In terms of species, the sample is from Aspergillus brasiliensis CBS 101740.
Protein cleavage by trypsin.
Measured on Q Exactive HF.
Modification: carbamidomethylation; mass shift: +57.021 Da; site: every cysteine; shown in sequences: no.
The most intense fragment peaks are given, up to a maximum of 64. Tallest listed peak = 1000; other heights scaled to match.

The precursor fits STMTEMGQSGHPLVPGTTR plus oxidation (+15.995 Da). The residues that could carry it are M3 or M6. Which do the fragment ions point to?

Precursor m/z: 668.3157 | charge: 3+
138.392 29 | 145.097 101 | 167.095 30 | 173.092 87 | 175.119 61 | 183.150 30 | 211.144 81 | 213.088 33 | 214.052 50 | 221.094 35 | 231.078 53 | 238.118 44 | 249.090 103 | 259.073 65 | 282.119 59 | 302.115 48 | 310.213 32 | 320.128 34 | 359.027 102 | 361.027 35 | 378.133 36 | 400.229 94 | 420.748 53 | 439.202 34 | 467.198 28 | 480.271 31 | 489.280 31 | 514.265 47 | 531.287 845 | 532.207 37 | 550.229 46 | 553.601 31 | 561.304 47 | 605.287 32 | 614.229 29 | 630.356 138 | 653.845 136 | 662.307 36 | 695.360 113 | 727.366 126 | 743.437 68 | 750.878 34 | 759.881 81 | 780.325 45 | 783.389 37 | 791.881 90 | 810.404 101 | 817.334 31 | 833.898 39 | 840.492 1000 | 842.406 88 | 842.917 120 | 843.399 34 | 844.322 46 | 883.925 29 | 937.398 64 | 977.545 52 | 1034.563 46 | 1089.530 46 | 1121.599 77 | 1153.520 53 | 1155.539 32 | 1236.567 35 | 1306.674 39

The site of modification is M6; the peptide is STMTEM[Oxidation]GQSGHPLVPGTTR. The signal assigned to y14²⁺ at 727.366, y15²⁺ at 791.881 and y16²⁺ at 842.406 is compatible with M6 and not with M3.

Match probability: 99%
Fragment annotation: 175.119 = y1; 531.287 = y5; 630.356 = y6; 743.437 = y7; 840.492 = y8; 420.748 = y8²⁺; 977.545 = y9; 489.280 = y9²⁺; 1034.563 = y10; 1121.599 = y11; 561.304 = y11²⁺; 1306.674 = y13; 653.845 = y13²⁺; 727.366 = y14²⁺; 791.881 = y15²⁺; 842.406 = y16²⁺; 320.128 = b3; 514.265 = y5-NH3; 480.271 = y9-H2O²⁺; 695.360 = y14-CH4SO²⁺; 759.881 = y15-CH4SO²⁺; 810.404 = y16-CH4SO²⁺; 833.898 = y16-NH3²⁺; 302.115 = b3-H2O; 532.207 = b5-H2O; 662.307 = parent-H2O³⁺; 183.150 = PL-CO internal; 211.144 = PL internal; 282.119 = SGH internal; 310.213 = PLV internal; 378.133 = TEM[Oxidation] internal